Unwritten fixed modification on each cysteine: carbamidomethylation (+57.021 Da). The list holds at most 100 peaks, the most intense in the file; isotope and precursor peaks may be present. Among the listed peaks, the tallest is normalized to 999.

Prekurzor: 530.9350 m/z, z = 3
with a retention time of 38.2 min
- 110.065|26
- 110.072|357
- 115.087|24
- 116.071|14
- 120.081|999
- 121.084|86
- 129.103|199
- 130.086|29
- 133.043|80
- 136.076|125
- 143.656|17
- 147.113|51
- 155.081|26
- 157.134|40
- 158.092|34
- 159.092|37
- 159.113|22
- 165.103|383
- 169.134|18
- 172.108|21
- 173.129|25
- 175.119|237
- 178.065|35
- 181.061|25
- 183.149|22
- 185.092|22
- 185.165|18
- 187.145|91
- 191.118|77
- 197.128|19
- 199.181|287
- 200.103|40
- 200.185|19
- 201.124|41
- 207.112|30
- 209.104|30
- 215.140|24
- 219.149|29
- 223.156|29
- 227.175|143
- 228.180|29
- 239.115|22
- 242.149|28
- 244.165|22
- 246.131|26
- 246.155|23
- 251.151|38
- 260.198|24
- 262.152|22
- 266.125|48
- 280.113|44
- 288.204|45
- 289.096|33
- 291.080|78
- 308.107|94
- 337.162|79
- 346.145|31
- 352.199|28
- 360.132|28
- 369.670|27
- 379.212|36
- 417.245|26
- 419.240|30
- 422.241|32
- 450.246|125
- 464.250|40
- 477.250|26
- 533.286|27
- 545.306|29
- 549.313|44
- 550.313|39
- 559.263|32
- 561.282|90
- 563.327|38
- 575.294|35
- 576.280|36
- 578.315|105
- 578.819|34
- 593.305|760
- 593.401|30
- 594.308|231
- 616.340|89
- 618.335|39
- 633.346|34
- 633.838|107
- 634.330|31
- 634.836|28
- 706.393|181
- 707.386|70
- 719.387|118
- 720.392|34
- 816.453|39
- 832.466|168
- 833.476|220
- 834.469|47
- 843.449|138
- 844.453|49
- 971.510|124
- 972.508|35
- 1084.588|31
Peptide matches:
* FCQALGAHLPSFSR | very strong
Chemical formula: C71H107N21O19S
Theoretical neutral mass: 1589.7773 Da
Matched intensity: 53%
Order not fixed by the main ion series: F1-C2, G6-A7, P10-F12
Marked peaks: 110.072 immonium H; 120.081 immonium F; 121.084 immonium F iso1; 133.043 immonium C(cam); 158.092 y1-NH3; 172.108 internal-QA-CO; 175.119 y1; 185.092 internal-PS; 200.103 internal-QA; 209.104 internal-AH; 223.156 internal-HL-CO; 242.149 internal-ALG; 251.151 internal-HL; 262.152 y2; 266.125 internal-GAH; 280.113 a2; 289.096 internal-CQ; 308.107 b2; 360.132 internal-CQA; 379.212 internal-LGAH; 419.240 internal-AHLP; 477.250 y9-H2O 2+; 575.294 y5-H2O; 576.280 y5-NH3; 578.315 y11 2+; 578.819 y11 2+ iso1; 593.305 y5; 594.308 y5 iso1; 633.346 y12-H2O 2+; 633.838 y12-NH3 2+; 706.393 y6; 843.449 y7; 844.453 y7 iso1; 971.510 y9; 972.508 y9 iso1; 1084.588 y10

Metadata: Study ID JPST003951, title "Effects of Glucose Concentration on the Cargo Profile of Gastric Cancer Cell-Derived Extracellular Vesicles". The sample derives from Mus musculus. The protein sample was treated with trypsin for digestion. Spectra from Q Exactive.